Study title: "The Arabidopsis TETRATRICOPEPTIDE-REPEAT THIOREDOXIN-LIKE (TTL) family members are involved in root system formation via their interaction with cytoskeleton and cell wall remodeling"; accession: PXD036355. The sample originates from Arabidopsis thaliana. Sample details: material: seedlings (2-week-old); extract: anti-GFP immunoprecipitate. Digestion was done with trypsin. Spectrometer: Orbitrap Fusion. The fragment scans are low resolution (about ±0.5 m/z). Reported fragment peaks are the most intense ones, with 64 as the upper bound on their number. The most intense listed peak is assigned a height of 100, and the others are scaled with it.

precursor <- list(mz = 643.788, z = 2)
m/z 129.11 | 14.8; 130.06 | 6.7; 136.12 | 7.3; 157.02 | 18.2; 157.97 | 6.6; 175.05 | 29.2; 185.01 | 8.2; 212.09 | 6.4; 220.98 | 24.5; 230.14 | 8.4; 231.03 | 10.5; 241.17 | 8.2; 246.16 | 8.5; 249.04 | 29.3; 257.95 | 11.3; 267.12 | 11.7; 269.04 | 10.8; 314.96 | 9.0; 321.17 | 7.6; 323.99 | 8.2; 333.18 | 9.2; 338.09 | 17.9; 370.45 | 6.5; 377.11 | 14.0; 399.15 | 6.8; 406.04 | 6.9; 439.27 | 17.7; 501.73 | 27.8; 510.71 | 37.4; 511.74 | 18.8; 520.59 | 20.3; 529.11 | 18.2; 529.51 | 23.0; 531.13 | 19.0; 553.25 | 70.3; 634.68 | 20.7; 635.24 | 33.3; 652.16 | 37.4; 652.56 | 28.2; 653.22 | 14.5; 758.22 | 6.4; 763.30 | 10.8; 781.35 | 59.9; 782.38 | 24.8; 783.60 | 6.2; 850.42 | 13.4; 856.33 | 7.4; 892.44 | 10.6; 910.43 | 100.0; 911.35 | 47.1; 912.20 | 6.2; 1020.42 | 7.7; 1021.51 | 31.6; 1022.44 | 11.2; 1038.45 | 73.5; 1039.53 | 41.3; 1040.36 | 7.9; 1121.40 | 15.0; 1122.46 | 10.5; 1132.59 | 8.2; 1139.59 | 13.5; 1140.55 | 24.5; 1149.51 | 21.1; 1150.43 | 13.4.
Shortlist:
1. M[Oxidation]TQEEVNTYR - very strong
PTMs: oxidation on M1
Calculated mass: 1285.5609 Da
Neutral mass: 1285.561 Da
Residues the ladder does not order: none
Fragment matches: 136.12 imm. Y; 157.02 y1-H2O+; 175.05 y1+; 220.98 a2+; 231.03 b2-H2O+; 249.04 b2+; 321.17 y2-NH3+; 338.09 y2+; 377.11 b3+; 439.27 y3+; 510.71 y8-H2O++; 553.25 y4+; 634.68 prec-H2O++; 652.16 y5+; 763.30 y6-H2O+; 781.35 y6+; 782.38 y6+ isotope; 910.43 y7+; 911.35 y7+ isotope; 1020.42 y8-H2O+; 1038.45 y8+; 1039.53 y8+ isotope; 1139.59 y9+